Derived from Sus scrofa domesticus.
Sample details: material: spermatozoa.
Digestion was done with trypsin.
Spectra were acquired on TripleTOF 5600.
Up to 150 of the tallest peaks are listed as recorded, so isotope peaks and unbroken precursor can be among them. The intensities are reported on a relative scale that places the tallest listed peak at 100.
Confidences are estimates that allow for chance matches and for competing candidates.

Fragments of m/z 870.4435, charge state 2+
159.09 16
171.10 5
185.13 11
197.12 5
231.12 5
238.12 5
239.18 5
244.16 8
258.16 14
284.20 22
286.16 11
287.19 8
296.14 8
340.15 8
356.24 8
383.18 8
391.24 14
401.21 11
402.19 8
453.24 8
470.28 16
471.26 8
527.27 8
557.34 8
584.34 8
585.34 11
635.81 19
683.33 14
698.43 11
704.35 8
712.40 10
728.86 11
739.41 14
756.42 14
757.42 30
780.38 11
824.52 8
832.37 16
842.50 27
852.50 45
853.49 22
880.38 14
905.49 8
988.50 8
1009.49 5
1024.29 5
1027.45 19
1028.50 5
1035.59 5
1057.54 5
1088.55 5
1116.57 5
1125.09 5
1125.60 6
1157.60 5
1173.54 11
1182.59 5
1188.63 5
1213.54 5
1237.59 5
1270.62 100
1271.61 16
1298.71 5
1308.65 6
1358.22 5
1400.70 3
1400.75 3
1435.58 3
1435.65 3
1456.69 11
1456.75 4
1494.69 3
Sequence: ALVWPGQGVYYDFPK 0.99
Elemental formula: C86H118N18O21
Mass error: +0.3 ppm
Intensity explained: 35%
Cleavages seen: 8 of 14
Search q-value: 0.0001
Order not shown by the fragments: A1-L2, G6-Q7, G8-V9, Y10-D12, P14-K15
Explained peaks: y2+ (244.16), y3+ (391.24), y6+ (832.37), y8+ (988.50), y10+ (1173.54), y11+ (1270.62), y11++ (635.81), y12+ (1456.69), y12++ (728.86), b2+ (185.13), b3+ (284.20), b4+ (470.28), imm(W) (159.09), y11+ isotope (1271.61)